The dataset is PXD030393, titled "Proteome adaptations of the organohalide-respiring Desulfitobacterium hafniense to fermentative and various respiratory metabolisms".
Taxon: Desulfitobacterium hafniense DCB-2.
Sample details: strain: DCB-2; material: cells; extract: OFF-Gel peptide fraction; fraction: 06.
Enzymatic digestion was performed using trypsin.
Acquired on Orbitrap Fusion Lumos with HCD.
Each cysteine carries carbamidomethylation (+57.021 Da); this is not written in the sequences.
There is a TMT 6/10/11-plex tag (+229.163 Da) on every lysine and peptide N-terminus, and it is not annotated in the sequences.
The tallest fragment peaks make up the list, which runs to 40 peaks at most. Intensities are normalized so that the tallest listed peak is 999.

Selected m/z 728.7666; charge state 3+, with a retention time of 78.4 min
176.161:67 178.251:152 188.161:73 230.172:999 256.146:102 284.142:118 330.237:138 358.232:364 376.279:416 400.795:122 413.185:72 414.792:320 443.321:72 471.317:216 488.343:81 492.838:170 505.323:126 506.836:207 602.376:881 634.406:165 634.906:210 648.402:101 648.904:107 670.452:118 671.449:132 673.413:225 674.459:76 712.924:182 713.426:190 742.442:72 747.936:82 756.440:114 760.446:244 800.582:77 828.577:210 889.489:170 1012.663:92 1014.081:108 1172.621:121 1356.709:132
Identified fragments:
376.279,y1 +K
505.323,y2 +E
602.376,y3 +P
673.413,y4 +A
760.446,y5 +S
889.489,y6 +E
1172.621,y8 +PW
1356.709,y10 +PS
358.232,b1 +Q
471.317,b2 +L
828.577,b3 +K
414.792,b3²⁺
1012.663,b5 +PS
506.836,b5²⁺
648.402,b7²⁺ +PW
712.924,b8²⁺ +E
756.440,b9²⁺ +S
742.442,y5-H2O
330.237,a1
443.321,a2
800.582,a3
256.146,internal PW-CO
284.142,internal PW
413.185,internal PWE
230.172,tag ion
648.904,b7²⁺ iso1
713.426,b8²⁺ iso1
Best hit: QLKPSPWESAPEK - 0.99
Molecular formula: C92[13C]12H165N20[15N]3O27; Intensity explained: 80%; Protein match: 4-hydroxy-3-methylbut-2-enyl diphosphate reductase (ispH, B8G2Q3); Position in protein: 540-552; Observed mass: 2183.278 Da; Residues whose order the peaks leave open: P4-S5, P6-W7